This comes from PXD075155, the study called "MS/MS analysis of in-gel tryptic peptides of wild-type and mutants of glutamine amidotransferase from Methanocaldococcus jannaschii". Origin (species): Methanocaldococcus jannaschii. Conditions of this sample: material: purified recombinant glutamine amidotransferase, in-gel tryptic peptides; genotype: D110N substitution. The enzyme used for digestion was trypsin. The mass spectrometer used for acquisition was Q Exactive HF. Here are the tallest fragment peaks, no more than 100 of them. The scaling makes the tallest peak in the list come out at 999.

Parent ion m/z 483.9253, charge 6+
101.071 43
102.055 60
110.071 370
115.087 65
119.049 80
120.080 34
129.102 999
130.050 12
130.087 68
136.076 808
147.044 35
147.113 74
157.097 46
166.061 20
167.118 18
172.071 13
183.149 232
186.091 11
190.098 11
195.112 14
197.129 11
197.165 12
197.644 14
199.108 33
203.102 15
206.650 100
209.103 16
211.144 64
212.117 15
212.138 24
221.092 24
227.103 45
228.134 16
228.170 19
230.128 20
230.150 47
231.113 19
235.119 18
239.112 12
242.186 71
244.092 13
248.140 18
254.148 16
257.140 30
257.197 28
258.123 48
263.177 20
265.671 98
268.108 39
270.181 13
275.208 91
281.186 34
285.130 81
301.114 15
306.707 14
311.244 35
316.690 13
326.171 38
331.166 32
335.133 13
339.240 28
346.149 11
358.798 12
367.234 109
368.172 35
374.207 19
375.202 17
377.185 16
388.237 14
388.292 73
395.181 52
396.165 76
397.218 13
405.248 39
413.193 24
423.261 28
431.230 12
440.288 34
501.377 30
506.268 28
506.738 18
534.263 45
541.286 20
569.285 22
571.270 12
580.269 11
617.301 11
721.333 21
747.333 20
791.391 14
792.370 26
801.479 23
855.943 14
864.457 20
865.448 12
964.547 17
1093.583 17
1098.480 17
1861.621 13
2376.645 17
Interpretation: unidentified
Measured neutral mass: 2897.508 Da